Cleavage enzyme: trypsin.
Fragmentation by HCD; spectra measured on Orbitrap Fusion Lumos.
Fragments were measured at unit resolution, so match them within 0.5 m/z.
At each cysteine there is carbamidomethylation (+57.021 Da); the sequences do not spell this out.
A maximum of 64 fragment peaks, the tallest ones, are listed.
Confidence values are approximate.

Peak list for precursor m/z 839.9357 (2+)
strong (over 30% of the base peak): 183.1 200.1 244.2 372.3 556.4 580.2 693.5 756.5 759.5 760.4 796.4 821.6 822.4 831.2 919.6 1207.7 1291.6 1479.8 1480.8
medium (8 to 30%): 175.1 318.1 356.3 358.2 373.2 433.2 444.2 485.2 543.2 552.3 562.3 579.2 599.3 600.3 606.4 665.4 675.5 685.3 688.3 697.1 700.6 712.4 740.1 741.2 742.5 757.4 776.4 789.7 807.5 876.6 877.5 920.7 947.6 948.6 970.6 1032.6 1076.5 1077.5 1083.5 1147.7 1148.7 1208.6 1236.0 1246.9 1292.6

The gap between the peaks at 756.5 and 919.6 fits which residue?
The observed gap, 163.1, agrees with the residue mass of tyrosine (Y), 163.1.

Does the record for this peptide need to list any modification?
No modification to report.

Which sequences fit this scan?
AQSTGSDLYAEALKPK
ID confidence: firm

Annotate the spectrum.
183.1 b2-NH3+
200.1 b2+
244.2 y2+
372.3 y3+
485.2 y4+
556.4 y5+
685.3 y6+
697.1 y13++
756.5 y7+
757.4 y7+ 13C
831.2 precursor-H2O++
919.6 y8+
920.7 y8+ 13C
1032.6 y9+
1147.7 y10+
1291.6 y12+
1292.6 y12+ 13C
1479.8 y14+
1480.8 y14+ 13C

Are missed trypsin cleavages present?
The peptide contains none.

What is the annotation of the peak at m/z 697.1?
At m/z 697.1 the ion is y13++, which denotes the last 13 residues (TGSDLYAEALKPK), charge 2+.

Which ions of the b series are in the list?
b2.